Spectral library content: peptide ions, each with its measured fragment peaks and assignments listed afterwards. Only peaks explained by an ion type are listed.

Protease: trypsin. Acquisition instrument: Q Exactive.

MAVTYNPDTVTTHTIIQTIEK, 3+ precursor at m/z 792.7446
101.07 13 immonium Q
102.06 9 immonium E
104.05 35 immonium M
110.07 13 immonium H
130.07 25 y2-17^2
130.09 20 y1-17
136.08 52 immonium Y
147.11 29 y1
173.13 15 internal-VT-28
175.09 76 a2
183.11 12 internal-VT-18
185.09 12 internal-PD-28
187.14 10 internal-TI-28
197.13 9 internal-TI-18
201.12 27 internal-VT
203.09 100 b2
212.10 11 internal-NP
213.09 16 internal-PD
215.14 12 internal-TI
237.12 42 internal-TY-28
242.15 8 internal-IQ
254.15 9 internal-AVT-18
258.15 23 y2-18
265.12 14 internal-TY
272.16 12 internal-AVT
276.16 20 y2
278.11 11 internal-YN
296.12 16 internal-PDT-18
302.15 20 b3
314.13 15 internal-PDT
490.29 11 y4
618.35 5 y5
731.43 5 y6
945.55 18 y8
1082.62 6 y9
1183.65 5 y10
1284.71 23 y11
1696.91 54 y15
Reliability: very high

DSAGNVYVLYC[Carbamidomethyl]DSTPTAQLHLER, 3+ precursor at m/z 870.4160
101.07 3 immonium Q
110.07 7 immonium H
129.07 3 internal-AG
133.04 7 immonium C(cam)
136.08 42 immonium Y
172.07 6 internal-GN
175.07 8 a2
175.12 10 y1
185.06 21 b2-18
186.12 5 internal-NV-28
203.07 7 b2
213.16 5 internal-VL
214.12 3 internal-NV
235.14 15 internal-VY-28
243.11 8 internal-AGN
249.16 8 internal-LY-28
251.15 2 internal-LH
256.09 13 b3-18
263.14 22 internal-VY
271.14 6 internal-GNV
274.10 2 b3
276.07 7 internal-C[Carbamidomethyl]D
277.16 5 internal-LY
304.16 5 y2
313.12 3 b4-18
324.10 6 internal-YC[Carbamidomethyl]
331.13 5 b4
342.18 2 internal-AGNV
345.09 2 internal-C[Carbamidomethyl]DS-18
363.10 4 internal-C[Carbamidomethyl]DS
376.23 6 internal-YVL
377.18 2 internal-NVY
417.25 8 y3
428.14 10 b5-17
439.13 7 internal-YC[Carbamidomethyl]D
445.17 4 b5
527.21 6 b6-17
544.24 7 b6
554.31 17 y4
667.39 8 y5
795.45 11 y6
866.49 8 y7
967.53 5 y8
1047.55 4 y9-17
1064.59 100 y9
1165.63 8 y10
1252.67 20 y11
1367.70 9 y12
1527.71 15 y13
Reliability: very high

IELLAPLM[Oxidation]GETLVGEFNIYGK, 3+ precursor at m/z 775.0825
102.06 15 immonium E
104.05 4 immonium M
120.08 35 immonium F
129.10 26 y1-18
130.09 17 y1-17
136.08 21 immonium Y
141.10 8 internal-AP-28
147.11 30 y1
157.10 6 internal-VG
169.10 7 internal-AP
183.15 22 internal-PL-28
185.13 6 internal-LA
187.07 9 internal-GE
199.18 35 internal-LL-28
211.14 19 internal-PL
215.14 73 a2
227.18 33 internal-LL
243.13 100 b2
262.12 20 internal-FN
334.11 8 internal-M[Oxidation]GE
334.14 5 internal-GEF
356.22 54 b3
358.18 24 internal-PLM[Oxidation]
367.20 48 y3
427.26 16 internal-ELLA
448.19 10 internal-GEFN
480.28 8 y4
544.24 27 internal-PLM[Oxidation]GE
594.32 5 y5
645.29 10 internal-PLM[Oxidation]GET
927.46 38 y8
1026.52 10 y9
1139.62 8 y10
Reliability: very high

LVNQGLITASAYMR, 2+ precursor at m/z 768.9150
101.07 7 immonium Q
104.05 9 immonium M
136.08 21 immonium Y
158.09 6 y1-17
175.12 31 y1
185.17 61 a2
213.16 22 b2
214.12 5 internal-VN
243.11 36 internal-NQ
289.13 5 y2-17
299.17 7 internal-QGL
300.13 27 internal-NQG
306.16 5 y2
327.20 11 b3
413.21 10 internal-NQGL
495.25 6 b5-17
627.29 19 y5
698.32 28 y6
799.38 100 y7
912.46 90 y8
1025.53 15 y9
1082.57 87 y10
1324.65 25 y12
Reliability: very high